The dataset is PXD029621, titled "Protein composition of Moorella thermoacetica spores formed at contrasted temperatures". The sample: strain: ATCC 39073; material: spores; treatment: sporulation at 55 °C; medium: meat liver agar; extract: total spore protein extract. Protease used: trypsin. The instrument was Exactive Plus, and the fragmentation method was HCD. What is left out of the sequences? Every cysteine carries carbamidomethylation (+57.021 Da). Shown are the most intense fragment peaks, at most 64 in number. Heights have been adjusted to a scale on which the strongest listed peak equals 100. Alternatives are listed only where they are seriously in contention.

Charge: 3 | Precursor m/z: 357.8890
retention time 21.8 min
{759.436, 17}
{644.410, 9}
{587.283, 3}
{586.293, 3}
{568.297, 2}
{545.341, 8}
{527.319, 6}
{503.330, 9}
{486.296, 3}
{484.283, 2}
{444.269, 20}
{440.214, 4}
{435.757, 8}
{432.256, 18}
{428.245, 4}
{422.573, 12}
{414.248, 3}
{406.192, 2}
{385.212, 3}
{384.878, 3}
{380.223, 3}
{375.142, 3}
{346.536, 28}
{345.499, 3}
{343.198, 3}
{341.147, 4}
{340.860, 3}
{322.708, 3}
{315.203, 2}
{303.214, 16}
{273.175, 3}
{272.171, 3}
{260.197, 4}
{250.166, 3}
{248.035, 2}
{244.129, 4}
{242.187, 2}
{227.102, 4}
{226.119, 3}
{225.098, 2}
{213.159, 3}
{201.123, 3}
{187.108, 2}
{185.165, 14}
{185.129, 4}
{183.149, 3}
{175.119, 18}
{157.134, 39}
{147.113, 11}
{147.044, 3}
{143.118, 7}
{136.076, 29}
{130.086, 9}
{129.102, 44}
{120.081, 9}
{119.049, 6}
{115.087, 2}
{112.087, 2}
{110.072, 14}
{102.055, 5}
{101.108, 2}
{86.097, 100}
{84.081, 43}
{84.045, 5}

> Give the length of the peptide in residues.
Length: 9 residues.

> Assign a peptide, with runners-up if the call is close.
AIKDVIEKR, 0.99

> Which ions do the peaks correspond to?
imm(L/I): 86.097
imm(K-NH3): 84.081
a2: 157.134
y7++: 444.269
y3: 432.256
y1: 175.119
y6: 759.436
y2: 303.214
int VI-CO: 185.165
y5: 644.410
y4: 545.341
y7-NH3++: 435.757
b5: 527.319
imm(E-H2O): 84.045
imm(E): 102.055
b2: 185.129
int KD: 244.129
y6++: 380.223
int KDV: 343.198
y5++: 322.708
y4++: 273.175
int VI: 213.159
y3-H2O: 414.248
imm(R-NH3): 112.087
int IK: 242.187
imm(K): 101.108